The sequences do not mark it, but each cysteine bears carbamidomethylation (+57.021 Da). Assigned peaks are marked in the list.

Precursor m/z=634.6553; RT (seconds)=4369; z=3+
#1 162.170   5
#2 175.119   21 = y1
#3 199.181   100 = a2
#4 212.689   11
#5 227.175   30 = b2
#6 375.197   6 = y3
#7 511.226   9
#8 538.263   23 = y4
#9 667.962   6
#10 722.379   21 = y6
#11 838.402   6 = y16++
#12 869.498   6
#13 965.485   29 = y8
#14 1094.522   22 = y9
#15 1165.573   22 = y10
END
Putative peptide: LLAGTSGHAEGWALYAER
P(correct): 90%
Mods: none
Precursor mass error: +0.5 ppm
Backbone bonds with an ion: 8 of 17
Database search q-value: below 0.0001
Stretches of unproven order: A3-H8, G11-W12, A13-L14, A16-E17

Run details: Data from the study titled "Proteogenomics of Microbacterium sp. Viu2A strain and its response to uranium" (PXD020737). Sample organism: Microbacterium sp. Experimental condition: strain: Viu2A. Proteins were proteolysed with trypsin. Instrument used: Q Exactive HF.